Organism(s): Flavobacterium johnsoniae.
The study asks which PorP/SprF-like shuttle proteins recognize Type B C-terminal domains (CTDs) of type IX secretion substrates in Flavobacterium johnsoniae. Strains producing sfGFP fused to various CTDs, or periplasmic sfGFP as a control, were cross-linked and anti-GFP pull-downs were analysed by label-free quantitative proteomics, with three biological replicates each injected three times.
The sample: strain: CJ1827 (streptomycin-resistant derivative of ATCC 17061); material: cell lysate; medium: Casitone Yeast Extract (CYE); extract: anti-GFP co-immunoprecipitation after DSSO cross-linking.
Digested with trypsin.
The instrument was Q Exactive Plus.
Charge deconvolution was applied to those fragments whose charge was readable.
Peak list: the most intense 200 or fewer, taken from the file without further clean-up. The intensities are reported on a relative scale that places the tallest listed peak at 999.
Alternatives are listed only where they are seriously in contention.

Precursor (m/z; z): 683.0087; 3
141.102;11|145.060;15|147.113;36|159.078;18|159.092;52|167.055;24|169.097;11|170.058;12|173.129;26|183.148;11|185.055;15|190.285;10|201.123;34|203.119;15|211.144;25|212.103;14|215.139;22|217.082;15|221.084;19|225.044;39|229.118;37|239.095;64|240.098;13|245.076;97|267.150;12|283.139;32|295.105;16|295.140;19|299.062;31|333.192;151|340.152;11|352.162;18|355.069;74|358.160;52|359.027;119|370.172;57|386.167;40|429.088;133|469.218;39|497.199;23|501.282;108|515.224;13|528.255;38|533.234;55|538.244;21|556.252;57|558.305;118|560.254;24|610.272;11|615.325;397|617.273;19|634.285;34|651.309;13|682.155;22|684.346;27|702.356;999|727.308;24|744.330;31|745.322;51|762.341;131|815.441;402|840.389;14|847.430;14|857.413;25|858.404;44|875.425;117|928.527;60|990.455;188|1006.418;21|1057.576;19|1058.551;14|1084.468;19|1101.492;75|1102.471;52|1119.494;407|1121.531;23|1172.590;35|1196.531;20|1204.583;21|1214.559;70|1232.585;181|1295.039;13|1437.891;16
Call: (+27.99)-KNDFTQIDELISGGPAWK (0.80); else something else (0.20)
Measured neutral mass: 2046.004 Da
Peak labels: 147.11: y1 +K, 333.19: y2 +W, 501.28: y4 +PA, 558.31: y5 +G, 615.33: y6 +G, 702.36: y7 +S, 815.44: y8 +I, 928.53: y9 +L, 1057.58: y10 +E, 1172.59: y11 +D, 386.17: b3 +(+27.99)-KND, 533.23: b4 +F, 634.29: b5 +T, 762.34: b6 +Q, 875.43: b7 +I, 990.46: b8 +D, 1119.49: b9 +E, 560.25: b9 2+, 1232.59: b10 +L, 515.22: b4-H2O, 744.33: b6-H2O, 745.32: b6-NH3, 857.41: b7-H2O, 858.40: b7-NH3, 1101.49: b9-H2O, 1102.47: b9-NH3, 1214.56: b10-H2O, 847.43: a7, 1204.58: a10, 141.10: int(PA-CO), 145.06: int(SG), 169.10: int(PA), 173.13: int(IS-CO), 201.12: int(IS), 212.10: int(GGP), 217.08: int(DE-CO), 229.12: int(ID), 245.08: int(DE), 283.14: int(GGPA), 340.15: int(IDE-H2O), 358.16: int(IDE), 159.09: immonium W